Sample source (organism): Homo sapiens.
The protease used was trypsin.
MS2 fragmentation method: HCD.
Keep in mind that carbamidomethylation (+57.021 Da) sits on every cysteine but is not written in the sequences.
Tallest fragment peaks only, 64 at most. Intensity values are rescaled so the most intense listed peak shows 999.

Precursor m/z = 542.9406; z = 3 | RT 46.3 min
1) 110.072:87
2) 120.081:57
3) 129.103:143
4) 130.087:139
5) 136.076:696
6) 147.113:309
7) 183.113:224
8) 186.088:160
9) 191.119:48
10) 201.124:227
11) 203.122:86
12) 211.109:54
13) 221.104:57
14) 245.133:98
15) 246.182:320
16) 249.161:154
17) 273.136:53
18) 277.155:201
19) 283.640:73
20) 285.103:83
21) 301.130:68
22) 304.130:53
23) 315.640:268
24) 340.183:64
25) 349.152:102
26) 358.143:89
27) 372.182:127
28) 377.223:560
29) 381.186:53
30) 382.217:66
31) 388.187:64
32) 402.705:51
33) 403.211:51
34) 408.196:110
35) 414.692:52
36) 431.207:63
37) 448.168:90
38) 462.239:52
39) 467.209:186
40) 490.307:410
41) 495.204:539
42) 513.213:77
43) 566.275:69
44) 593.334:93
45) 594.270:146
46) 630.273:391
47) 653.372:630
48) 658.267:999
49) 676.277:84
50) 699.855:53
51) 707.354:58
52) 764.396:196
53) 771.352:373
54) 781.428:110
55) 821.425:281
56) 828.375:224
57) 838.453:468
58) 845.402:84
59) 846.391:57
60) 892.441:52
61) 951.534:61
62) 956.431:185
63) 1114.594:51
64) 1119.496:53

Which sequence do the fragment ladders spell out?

Precursor at m/z 542.9406 and 3+, hence neutral mass 1625.800 Da.

y series, C-terminal end first, starting from the mass of water plus a proton (19.018):
y1 147.113: +128.095 = K
y2 246.182: +99.069 = V
y3 377.223: +131.041 = M
y4 490.307: +113.084 = L/I
y5 653.372: +163.065 = Y
y6 781.428: +128.056 = Q
y7 838.453: +57.025 = G
y8 951.534: +113.081 = L/I
y9 1114.594: +163.060 = Y
Delta mass, final y ion to intact peptide (MH+): 512.21 = a stretch of undetermined residues

b-ion ladder, read starting at the N-terminus, from a single proton (1.007):
b(n) 513.213: +512.206 = a stretch of undetermined residues
b(n) 676.277: +163.064 = Y
b(n) 846.391: +170.114 = possibly A + V, or G + L/I

What the steps support is [gap 512.206]YLGQYLMVK; they leave the rest open. L stands for leucine or isoleucine, which have the same mass.

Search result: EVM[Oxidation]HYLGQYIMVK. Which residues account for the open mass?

- EVM[Oxidation]H: calculated 512.205, observed 512.206
The whole peptide comes to 1625.795 Da, against 1625.800 measured.

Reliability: 0.99
Peak labels: 147.11 y1, 246.18 y2, 377.22 y3, 490.31 y4, 653.37 y5, 781.43 y6, 838.45 y7, 951.53 y8, 1114.59 y9, 699.86 y11 2+, 513.21 b4, 676.28 b5, 846.39 b7, 129.10 y1-H2O, 130.09 y1-NH3, 764.40 y6-NH3, 821.43 y7-NH3, 211.11 b2-H2O, 358.14 b3-H2O, 495.20 b4-H2O, 658.27 b5-H2O, 771.35 b6-H2O, 828.38 b7-H2O, 414.69 b7-H2O 2+, 956.43 b8-H2O, 1119.50 b9-H2O, 201.12 a2, 186.09 int GQ, 245.13 int IM, 249.16 int YL-CO, 273.14 int HY-CO, 277.16 int YL, 285.10 int M[Oxidation]H, 301.13 int HY, 349.15 int GQY, 408.20 int YIM, 448.17 int M[Oxidation]HY, 462.24 int YLGQ, 110.07 immonium H, 136.08 immonium Y